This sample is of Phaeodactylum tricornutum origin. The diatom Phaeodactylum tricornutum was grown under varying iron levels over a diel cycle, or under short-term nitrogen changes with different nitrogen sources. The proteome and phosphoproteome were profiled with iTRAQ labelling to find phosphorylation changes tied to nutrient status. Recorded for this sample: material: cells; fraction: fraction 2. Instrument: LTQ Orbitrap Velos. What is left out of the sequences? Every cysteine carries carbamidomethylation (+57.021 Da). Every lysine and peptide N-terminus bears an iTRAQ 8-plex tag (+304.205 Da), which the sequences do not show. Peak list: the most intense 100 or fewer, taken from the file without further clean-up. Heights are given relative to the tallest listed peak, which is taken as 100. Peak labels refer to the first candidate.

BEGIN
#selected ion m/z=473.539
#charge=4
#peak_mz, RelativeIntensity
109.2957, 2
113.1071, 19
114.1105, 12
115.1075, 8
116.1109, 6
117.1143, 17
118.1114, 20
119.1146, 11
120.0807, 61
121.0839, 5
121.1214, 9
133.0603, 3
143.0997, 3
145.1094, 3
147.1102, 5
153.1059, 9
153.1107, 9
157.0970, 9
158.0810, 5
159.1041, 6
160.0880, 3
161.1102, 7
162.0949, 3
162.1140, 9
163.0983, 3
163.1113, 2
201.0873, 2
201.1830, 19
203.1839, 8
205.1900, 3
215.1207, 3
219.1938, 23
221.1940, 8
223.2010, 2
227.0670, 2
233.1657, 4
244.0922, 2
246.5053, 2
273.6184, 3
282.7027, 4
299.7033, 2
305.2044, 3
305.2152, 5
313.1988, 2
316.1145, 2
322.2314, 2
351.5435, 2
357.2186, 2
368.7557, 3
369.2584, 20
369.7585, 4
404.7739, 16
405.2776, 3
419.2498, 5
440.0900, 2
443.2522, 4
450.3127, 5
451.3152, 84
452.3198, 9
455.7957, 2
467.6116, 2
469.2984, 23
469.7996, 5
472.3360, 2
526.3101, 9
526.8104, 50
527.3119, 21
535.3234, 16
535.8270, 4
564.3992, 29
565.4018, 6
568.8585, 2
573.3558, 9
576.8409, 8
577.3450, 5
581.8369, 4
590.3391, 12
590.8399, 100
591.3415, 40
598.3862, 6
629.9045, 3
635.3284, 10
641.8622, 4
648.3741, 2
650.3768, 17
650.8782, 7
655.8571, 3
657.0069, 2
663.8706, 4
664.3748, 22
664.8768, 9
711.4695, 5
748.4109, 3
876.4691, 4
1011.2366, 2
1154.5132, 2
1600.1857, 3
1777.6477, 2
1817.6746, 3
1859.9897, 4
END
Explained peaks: b5++ at 590.8399, y1 at 451.3152, b4++ at 526.8104, b5++ 13C at 591.3415, y2 at 564.3992, b3++ at 469.2984, b6++ at 664.3748, b4++ 13C at 527.3119, reporter at 118.1114, b1++ at 369.2584, reporter at 113.1071, reporter at 117.1143, b2++ at 404.7739, reporter at 114.1105, reporter at 119.1146, y1 13C at 452.3198, b6++ 13C at 664.8768, reporter at 121.1214, reporter at 115.1075, reporter at 116.1109, y2 13C at 565.4018, b3++ 13C at 469.7996, tag ion at 305.2152, y3 at 711.4695, y2++ at 282.7027, b1++ 13C at 369.7585, b5-H2O++ at 581.8369, b2++ 13C at 405.2776, b6-NH3++ at 655.8571, AE internal at 201.0873, AED internal at 316.1145, DQ internal at 244.0922
ID: KAEDQFLK 99%
PTMs: only the fixed ones
Chemical formula: C65[13C]21H143N20[15N]3O23
Explained intensity: 58%